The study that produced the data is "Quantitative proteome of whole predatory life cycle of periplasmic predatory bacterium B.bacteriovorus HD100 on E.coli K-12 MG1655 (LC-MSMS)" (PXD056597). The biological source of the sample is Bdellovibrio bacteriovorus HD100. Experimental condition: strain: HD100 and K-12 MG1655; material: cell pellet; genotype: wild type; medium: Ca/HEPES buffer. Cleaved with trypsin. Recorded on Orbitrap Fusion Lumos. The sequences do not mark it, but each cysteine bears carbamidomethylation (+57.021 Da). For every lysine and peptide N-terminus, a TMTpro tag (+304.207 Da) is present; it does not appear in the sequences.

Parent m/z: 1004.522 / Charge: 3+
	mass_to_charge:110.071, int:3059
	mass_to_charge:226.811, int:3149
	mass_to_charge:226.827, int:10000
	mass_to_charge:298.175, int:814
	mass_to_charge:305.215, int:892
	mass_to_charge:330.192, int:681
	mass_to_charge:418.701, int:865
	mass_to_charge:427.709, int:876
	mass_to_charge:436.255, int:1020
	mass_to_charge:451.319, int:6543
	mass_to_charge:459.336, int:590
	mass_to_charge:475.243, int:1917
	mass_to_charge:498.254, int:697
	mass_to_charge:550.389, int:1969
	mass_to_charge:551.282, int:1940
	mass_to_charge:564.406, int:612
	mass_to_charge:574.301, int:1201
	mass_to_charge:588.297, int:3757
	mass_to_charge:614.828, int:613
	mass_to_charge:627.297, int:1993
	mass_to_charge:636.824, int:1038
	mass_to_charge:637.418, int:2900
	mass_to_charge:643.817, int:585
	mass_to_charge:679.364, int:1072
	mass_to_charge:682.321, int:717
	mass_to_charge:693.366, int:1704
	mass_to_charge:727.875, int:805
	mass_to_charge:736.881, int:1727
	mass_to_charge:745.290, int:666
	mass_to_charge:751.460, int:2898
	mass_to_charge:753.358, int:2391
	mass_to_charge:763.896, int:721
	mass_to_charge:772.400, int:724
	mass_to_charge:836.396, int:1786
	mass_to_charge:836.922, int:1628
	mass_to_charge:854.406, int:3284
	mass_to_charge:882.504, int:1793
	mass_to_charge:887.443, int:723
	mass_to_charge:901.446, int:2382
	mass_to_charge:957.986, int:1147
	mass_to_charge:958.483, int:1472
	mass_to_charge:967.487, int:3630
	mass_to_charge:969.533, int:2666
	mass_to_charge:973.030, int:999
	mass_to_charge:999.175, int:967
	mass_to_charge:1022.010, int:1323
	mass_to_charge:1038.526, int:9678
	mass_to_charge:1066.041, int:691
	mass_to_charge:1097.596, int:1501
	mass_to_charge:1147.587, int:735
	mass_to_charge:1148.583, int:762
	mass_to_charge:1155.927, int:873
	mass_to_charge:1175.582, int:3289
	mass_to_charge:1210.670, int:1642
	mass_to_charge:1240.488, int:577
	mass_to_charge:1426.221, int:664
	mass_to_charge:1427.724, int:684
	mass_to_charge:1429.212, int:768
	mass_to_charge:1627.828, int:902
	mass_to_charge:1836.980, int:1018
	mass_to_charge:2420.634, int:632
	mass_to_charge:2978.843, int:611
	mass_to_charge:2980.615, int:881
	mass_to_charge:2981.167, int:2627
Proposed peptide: MDMATLAHPISAEELQSMNSVK
Certainty: high
Modifications: only the fixed ones | Elemental formula: C116[13C]14H217N29[15N]4O41S3 | Calculated monoisotopic mass: 3010.5423 Da | Matched intensity: 68% | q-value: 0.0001 | Neutral mass: 3010.544 Da | Order not shown by the fragments: none
What each peak is:
y1 451.319
y2 550.389
y3 637.418
y4 751.460
y5 882.504
y6 969.533
y7 1097.596
y8 1210.670
y14 1836.980
b1 436.255
b2 551.282
b3 682.321
b4 753.358
b5 854.406
b6 967.487
b7 1038.526
b8 1175.582
b8^2 588.297
b9^2 636.824
b10^2 693.366
b11^2 736.881
b12^2 772.400
b13^2 836.922
b14^2 901.446
b15^2 957.986
b16^2 1022.010
b5-18 836.396
b11-18^2 727.875
a8 1147.587
PIS internal 298.175
PISAE internal 498.254
PISAEE internal 627.297
imm. H 110.071
cleaved tag 305.215
b15^2 M+1 958.483
a8 M+1 1148.583